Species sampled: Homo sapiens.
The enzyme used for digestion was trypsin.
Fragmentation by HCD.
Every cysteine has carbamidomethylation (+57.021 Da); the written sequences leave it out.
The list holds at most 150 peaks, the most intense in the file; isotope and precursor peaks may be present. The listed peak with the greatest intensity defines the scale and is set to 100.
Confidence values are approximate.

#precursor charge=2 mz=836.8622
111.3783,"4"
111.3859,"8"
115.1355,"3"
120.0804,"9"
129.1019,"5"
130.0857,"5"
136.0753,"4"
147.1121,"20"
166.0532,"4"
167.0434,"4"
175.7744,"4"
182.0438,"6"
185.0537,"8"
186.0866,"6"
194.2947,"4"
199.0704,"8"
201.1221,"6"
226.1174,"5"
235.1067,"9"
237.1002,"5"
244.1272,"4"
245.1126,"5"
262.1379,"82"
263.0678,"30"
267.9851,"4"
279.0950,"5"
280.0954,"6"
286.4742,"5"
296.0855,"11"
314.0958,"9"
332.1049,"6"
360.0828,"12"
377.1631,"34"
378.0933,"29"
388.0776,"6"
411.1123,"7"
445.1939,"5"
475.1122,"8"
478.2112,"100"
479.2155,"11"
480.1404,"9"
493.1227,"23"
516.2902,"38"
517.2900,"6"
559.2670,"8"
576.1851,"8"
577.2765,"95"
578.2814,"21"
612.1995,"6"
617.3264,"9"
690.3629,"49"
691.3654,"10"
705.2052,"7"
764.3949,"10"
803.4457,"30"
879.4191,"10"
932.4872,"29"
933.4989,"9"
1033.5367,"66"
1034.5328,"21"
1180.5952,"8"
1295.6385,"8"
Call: DDM[Oxidation]DFTELIVTDDK (prob. 0.99)
Modifications: oxidation on M3
Formula: C70H109N15O30S
Calculated mass: 1671.7185 Da
Error: -5.2 ppm
From protein: Transmembrane domain-containing protein TMIGD3 (TMIGD3, P0DMS9)
Protein positions: 163-176
Observed mass: 1671.710 Da
Order taken from the database: D1-M3
Peaks accounted for:
478.2112  y4
577.2765  y5
262.1379  y2
1033.5367  y9
690.3629  y6
377.1631  y3
263.0678  int(DM[Oxidation])
803.4457  y7
932.4872  y8
378.0933  b3
493.1227  b4
578.2814  y5 isotope
1034.5328  y9 isotope
147.1121  y1
360.0828  b3-H2O
479.2155  y4 isotope
691.3654  y6 isotope
314.0958  b3-CH4SO
120.0804  F immonium
933.4989  y8 isotope
559.2670  y5-H2O
475.1122  b4-H2O
1295.6385  y11
1180.5952  y10
201.1221  int(VT)
332.1049  int(TDD)
245.1126  y2-NH3
129.1019  y1-H2O
130.0857  y1-NH3
244.1272  y2-H2O